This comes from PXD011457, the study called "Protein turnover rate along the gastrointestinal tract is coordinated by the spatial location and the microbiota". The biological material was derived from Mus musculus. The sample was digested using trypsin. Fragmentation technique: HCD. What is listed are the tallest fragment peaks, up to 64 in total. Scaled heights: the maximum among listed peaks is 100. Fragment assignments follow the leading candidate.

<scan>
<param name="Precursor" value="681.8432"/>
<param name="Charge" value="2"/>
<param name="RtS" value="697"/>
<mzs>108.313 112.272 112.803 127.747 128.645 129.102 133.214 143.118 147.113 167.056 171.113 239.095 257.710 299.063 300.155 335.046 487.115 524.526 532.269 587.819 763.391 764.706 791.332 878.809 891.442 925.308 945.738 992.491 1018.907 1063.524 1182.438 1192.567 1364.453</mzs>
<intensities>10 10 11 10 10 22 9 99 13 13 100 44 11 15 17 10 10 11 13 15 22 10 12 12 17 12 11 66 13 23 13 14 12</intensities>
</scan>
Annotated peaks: 147.113 y1+, 763.391 y6+, 891.442 y7+, 992.491 y8+, 1063.524 y9+, 532.269 y9++, 1192.567 y10+, 171.113 b2+, 300.155 b3+, 129.102 y1-H2O+, 143.118 a2+
Proposed sequence: AVEATQVC(+57.02)RSNK
ID confidence: 99%
Also possible: none found
Elemental formula: C54H95N19O20S; Calculated mass: 1361.6721 Da; Matched intensity: 59%; Measured neutral mass: 1361.672 Da